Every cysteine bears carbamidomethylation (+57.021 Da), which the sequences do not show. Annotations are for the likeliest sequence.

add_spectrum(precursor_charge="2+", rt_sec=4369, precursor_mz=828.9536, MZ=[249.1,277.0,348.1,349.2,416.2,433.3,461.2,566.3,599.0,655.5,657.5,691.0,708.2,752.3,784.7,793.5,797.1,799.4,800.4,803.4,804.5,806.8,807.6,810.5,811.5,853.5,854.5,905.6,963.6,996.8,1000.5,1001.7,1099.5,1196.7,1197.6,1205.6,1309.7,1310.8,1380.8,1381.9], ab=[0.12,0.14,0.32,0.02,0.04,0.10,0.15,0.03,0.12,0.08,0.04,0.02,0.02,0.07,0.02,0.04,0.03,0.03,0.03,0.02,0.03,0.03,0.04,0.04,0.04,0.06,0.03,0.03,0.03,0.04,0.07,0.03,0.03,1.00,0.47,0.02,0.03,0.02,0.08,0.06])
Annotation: a2 = 249.1; b2 = 277.0; b3 = 348.1; a4 or y3-H2O = 433.3; b4 = 461.2; y4 = 566.3; y10^2+ = 599.0; y11^2+ = 655.5; b6 = 657.5; y12^2+ = 691.0; y6 = 752.3; b7 = 804.5; y7 = 853.5; y7 13C = 854.5; b8 = 905.6; y8 = 1000.5; y8 13C = 1001.7; y9 = 1099.5; y10 = 1196.7; y10 13C = 1197.6; y11 = 1309.7; y11 13C = 1310.8; y12 = 1380.8; y12 13C = 1381.9
ID: YIALPVFTSVDYLR
Confidence: near certain
Modifications: none | Calculated mass: 1655.8923 Da | Matched intensity: 87% | Cleavages seen: 8 of 13 | Source protein: Uncharacterized protein (Tb03.48K5.770, Q582N7) | Protein positions: 139-152 | Precursor neutral mass: 1655.893 Da | Order not fixed by the main ion series: Y1-I2, S9-V10, D11-R14

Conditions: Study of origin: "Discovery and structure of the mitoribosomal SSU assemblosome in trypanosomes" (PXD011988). The sample comes from Trypanosoma brucei brucei TREU927. The sample: strain: TREU927; material: affinity-purified mitoribosomal small subunit assembly intermediate. Protein digestion was performed with trypsin. The data come from LTQ Orbitrap Elite. Fragment tolerance: 0.5 m/z.